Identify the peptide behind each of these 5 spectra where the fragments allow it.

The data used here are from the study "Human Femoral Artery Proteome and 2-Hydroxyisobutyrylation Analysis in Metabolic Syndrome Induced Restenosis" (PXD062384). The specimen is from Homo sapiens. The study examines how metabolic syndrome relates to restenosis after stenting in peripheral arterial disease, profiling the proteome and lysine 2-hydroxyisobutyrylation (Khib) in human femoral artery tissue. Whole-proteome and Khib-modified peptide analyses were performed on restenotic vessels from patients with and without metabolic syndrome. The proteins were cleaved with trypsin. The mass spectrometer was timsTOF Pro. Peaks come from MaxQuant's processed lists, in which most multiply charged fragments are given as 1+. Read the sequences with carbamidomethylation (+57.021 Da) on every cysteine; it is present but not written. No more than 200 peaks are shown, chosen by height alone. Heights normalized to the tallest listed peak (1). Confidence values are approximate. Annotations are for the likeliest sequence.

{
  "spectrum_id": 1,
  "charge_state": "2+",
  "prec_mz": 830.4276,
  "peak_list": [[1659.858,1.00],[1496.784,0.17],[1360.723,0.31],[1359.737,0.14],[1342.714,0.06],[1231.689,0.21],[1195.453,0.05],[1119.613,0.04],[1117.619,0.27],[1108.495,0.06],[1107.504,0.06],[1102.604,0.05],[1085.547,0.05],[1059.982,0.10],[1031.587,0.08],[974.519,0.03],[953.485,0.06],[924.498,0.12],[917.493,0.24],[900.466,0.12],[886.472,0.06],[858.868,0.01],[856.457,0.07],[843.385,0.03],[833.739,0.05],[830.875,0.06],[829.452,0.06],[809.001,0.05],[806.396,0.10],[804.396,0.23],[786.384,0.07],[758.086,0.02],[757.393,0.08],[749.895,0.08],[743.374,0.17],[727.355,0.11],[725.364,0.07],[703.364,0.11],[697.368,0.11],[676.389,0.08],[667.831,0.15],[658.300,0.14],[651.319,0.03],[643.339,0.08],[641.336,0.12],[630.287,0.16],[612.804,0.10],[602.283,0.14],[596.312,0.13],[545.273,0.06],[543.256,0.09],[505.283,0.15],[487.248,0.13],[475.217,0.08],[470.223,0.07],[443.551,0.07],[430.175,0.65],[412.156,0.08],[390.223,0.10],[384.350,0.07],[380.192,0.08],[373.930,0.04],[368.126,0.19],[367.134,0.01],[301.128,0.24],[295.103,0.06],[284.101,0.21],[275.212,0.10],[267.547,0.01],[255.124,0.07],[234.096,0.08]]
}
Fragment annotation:
y2 275.212
y5 641.336
y6 804.396
y7 917.493
y9 1117.619
y11 1359.737
y12 1496.784
b2 301.128
b3 430.175
b4 543.256
b5 630.287
b6 743.374
b7 856.457
y4-NH3 487.248
y6-H2O 786.384
y7-NH3 900.466
y11-NH3 1342.714
b3-H2O 412.156
b6-H2O 725.364
precursor 1659.858
int. HND 367.134
int. HEI 380.192
Assignment: YHEISIIYHNDKK
Assignment confidence: 0.99
Monoisotopic mass: 1658.8417 Da
Organism: Homo sapiens

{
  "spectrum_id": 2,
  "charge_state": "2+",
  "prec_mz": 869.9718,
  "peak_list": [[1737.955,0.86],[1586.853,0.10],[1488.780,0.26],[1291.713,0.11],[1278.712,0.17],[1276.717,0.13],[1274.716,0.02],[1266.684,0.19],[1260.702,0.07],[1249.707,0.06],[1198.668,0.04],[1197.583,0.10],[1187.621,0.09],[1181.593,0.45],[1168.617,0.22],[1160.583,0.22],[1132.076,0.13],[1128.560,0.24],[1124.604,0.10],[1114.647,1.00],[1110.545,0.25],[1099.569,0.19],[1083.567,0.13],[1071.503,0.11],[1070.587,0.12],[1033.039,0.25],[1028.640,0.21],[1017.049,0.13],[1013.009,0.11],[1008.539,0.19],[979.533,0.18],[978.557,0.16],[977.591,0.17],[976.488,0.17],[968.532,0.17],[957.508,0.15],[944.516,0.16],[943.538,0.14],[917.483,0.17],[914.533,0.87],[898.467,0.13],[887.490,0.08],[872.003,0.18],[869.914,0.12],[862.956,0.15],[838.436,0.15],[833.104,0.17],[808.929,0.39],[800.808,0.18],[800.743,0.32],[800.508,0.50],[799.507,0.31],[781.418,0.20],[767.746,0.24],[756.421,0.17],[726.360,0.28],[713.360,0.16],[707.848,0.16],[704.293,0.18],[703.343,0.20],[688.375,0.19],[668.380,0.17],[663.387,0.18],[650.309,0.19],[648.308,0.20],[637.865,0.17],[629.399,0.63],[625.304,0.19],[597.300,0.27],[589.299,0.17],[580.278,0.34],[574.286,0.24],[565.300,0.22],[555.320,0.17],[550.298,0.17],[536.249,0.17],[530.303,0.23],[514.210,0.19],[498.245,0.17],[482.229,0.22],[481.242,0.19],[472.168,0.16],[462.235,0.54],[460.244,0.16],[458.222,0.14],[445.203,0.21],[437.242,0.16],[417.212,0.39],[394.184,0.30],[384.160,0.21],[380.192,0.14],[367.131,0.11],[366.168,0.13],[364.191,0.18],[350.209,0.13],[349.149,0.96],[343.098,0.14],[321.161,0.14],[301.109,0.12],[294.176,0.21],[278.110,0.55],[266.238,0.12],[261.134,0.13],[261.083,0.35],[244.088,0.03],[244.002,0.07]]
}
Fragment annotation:
y6 629.399
y8 799.507
y9 914.533
y11 1114.647
b2 278.110
b3 349.149
b4 462.235
b5 625.304
b10 1110.545
b11 1181.593
y12-NH3 1260.702
b2-NH3 261.083
b4-NH3 445.203
a3 321.161
a5 597.300
Assignment: YNALYSLDGLAVVNVK
Assignment confidence: 0.99
Monoisotopic mass: 1737.9301 Da
Organism: Homo sapiens

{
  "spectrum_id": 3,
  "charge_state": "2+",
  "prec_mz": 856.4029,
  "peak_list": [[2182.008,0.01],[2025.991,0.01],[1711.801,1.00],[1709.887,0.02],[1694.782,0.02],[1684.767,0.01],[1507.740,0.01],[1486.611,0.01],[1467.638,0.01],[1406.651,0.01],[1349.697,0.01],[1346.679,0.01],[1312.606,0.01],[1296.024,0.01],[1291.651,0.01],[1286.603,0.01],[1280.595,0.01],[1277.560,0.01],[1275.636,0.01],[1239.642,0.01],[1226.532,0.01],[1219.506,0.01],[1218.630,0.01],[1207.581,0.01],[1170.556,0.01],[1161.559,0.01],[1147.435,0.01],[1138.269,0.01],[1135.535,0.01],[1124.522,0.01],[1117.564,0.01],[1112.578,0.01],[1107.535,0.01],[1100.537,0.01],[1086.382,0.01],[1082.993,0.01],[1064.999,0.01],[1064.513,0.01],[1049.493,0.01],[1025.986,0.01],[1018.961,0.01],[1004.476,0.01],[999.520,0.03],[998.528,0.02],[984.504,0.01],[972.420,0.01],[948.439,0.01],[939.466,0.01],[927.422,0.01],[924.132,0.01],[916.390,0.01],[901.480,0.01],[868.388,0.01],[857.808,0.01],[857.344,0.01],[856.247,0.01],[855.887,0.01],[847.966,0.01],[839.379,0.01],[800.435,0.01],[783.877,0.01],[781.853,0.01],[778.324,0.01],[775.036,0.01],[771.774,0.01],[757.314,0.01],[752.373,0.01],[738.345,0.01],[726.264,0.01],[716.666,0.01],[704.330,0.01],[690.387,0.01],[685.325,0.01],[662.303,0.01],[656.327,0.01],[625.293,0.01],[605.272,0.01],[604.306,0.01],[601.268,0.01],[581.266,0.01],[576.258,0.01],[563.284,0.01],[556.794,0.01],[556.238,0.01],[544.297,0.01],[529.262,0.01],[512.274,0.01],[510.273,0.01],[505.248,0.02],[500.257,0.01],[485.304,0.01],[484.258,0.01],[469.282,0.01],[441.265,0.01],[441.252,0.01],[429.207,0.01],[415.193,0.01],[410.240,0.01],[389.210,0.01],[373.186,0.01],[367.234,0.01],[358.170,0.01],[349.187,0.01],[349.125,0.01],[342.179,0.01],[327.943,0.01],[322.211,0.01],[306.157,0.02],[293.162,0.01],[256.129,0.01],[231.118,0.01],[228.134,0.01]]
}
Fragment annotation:
y2 306.157
y7 927.422
b3 415.193
b7 948.439
b8 1049.493
b11 1406.651
y10-NH3 1280.595
precursor 1711.801
Assignment: REEELQYTLEDMR
Assignment confidence: 0.60

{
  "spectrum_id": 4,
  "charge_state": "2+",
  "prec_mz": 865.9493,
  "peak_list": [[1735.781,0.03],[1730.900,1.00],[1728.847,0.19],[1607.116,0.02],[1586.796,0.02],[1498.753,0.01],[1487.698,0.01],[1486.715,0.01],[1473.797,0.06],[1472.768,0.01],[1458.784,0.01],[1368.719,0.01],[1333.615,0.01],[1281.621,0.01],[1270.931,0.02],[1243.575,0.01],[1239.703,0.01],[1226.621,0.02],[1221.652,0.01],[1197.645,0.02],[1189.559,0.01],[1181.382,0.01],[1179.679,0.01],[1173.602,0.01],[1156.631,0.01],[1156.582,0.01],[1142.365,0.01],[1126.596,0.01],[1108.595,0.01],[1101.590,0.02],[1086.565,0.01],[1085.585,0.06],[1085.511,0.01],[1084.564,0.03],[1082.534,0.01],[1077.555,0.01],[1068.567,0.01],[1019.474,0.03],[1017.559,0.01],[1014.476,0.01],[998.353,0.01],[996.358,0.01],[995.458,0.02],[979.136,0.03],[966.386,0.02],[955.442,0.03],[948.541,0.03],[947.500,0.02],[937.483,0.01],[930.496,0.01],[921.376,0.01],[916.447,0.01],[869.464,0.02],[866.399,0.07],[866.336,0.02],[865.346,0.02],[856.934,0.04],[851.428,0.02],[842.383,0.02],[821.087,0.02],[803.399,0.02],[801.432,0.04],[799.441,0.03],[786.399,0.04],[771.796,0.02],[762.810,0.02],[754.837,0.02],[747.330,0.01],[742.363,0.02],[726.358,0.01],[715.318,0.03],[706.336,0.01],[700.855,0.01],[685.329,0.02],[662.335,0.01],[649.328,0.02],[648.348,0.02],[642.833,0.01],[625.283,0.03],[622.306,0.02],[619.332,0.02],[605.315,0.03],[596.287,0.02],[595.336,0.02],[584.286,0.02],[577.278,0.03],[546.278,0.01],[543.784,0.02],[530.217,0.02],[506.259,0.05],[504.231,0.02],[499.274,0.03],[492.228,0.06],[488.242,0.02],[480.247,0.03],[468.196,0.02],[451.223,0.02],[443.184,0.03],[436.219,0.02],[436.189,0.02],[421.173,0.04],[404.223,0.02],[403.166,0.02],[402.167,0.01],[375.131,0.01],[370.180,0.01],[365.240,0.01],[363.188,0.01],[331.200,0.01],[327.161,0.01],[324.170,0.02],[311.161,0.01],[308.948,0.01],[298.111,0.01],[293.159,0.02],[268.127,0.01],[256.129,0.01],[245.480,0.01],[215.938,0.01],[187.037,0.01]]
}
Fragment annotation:
y3 363.188
y4 492.228
y5 605.315
y8 947.500
y9 1084.564
y10 1197.645
y12 1473.797
y13++ 801.432
b3 421.173
b9 1126.596
b11 1368.719
b3-H2O 403.166
precursor 1730.900
Assignment: EQYILHQTLLEESK
Assignment confidence: 0.90
Monoisotopic mass: 1729.8887 Da
Organism: Homo sapiens

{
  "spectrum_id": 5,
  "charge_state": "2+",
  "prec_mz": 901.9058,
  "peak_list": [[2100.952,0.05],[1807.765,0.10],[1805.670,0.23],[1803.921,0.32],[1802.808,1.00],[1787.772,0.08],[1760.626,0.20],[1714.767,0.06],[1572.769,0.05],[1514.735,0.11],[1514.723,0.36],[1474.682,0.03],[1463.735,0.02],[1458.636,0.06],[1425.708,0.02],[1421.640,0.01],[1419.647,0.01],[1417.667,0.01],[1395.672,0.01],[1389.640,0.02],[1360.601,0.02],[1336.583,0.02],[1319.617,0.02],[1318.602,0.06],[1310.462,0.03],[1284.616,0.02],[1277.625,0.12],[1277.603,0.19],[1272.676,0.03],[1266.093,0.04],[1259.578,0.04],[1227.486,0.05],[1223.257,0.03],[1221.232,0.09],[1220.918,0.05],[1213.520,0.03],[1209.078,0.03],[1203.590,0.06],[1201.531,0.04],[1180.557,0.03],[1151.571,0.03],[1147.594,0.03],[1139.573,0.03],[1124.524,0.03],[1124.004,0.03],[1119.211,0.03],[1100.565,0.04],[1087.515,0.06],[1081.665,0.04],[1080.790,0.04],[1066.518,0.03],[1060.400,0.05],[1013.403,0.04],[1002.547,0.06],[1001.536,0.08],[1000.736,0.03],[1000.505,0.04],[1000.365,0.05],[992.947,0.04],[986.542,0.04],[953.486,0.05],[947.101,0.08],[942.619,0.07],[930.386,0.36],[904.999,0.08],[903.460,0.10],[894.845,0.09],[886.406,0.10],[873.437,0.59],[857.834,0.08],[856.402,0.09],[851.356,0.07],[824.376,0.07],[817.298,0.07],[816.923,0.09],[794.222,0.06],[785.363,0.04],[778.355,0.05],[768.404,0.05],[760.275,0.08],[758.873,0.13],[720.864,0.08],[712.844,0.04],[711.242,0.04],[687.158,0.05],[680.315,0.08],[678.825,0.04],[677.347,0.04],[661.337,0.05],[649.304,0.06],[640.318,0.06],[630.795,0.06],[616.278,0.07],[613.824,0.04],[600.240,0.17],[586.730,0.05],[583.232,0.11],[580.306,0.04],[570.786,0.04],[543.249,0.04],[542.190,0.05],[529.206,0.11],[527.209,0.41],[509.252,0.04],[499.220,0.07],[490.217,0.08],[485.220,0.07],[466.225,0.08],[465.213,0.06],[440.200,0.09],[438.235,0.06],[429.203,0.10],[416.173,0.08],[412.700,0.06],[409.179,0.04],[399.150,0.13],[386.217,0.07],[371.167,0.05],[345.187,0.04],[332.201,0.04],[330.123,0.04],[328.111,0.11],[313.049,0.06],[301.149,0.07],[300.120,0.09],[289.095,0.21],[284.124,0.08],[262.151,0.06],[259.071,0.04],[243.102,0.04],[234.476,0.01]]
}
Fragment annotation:
y8 873.437
y11 1203.590
y12 1318.602
y13 1417.667
y14 1514.723
b2 289.095
b4 485.220
b5 600.240
b6 760.275
b7 817.298
b8 930.386
y3-NH3 301.149
y8-NH3 856.402
precursor 1802.808
int. PVDCG 529.206
Assignment: CQPVDCGIPESIENGK
Assignment confidence: 0.90
Monoisotopic mass: 1801.7975 Da
Organism: Homo sapiens